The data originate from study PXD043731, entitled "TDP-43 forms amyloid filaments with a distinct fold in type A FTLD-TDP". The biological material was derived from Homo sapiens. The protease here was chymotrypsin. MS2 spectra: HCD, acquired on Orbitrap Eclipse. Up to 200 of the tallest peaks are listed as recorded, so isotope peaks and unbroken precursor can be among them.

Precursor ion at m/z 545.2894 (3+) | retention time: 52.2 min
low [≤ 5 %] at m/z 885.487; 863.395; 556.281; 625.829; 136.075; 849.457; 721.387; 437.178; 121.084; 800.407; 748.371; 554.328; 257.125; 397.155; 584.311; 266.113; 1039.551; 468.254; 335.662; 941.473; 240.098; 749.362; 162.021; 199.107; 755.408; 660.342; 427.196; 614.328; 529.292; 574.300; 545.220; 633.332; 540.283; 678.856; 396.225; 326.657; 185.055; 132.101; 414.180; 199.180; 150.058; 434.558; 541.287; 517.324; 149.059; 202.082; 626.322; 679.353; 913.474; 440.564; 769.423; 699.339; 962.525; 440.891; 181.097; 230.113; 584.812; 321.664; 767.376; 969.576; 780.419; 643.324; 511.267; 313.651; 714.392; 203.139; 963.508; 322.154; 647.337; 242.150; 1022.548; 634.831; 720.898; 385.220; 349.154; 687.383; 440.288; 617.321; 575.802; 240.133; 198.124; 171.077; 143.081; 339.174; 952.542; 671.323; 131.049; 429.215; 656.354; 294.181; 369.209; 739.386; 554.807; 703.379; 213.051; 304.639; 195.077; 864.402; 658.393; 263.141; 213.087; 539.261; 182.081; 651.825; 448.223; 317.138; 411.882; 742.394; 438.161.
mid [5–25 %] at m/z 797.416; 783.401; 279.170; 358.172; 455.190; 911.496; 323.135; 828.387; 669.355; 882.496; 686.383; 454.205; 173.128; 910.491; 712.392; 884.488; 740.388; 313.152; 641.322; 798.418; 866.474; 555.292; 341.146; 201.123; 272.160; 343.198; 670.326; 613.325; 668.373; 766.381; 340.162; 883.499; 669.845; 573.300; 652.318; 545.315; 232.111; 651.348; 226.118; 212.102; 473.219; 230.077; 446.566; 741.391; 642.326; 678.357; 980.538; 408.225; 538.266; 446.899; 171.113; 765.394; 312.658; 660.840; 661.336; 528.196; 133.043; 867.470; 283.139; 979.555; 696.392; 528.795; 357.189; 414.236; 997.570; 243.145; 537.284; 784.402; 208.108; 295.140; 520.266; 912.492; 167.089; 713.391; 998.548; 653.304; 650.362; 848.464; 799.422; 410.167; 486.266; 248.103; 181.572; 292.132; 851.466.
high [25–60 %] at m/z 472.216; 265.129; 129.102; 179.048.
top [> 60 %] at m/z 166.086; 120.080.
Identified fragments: 166.086 y1, 120.080 immonium F, 472.216 b4, 783.401 b7, 279.170 y2, 358.172 b3, 455.190 b4-NH3, 911.496 b8, 454.205 b4-H2O, 173.128 SL-CO internal, 313.152 NPT internal, 341.146 b3-NH3, 201.123 SL internal, 766.381 b7-NH3, 340.162 b3-H2O, 883.499 a8, 669.845 b12-NH3^2, 212.102 NP internal, 473.219 b4+i, 230.077 b2, 678.357 b12^2, 171.113 PT-CO internal, 765.394 b7-H2O, 357.189 NKN internal, 243.145 NK internal, 784.402 b7+i, 295.140 NPT-H2O internal, 912.492 b8+i, 167.089 y1+i, 486.266 KQQT internal, 851.466 y7, 625.829 b11-H2O^2, 121.084 immonium F+i, 257.125 QQ internal, 584.311 b10^2, 1039.551 b9, 335.662 b6^2, 199.107 PT internal, 755.408 a7, 678.856 b12^2+i, 326.657 b6-H2O^2, 202.082 a2, 626.322 b11-NH3^2, 679.353 b12^2+2i, 181.097 PT-H2O internal, 230.113 QT internal, 584.812 b10^2+i, 634.831 b11^2, 385.220 KQQ internal, 440.288 PTIK internal, 575.802 b10-NH3^2, 171.077 b3-NH3^2, 213.051 b2-NH3
Interpretation: DNKNPTIKQQTSLF
Probability: 99%
Precursor mass error: -0.5 ppm
Explained intensity: 40%
Specificity: one end was not made by the enzyme
Residues whose order the peaks leave open: D1-N2, P5-T6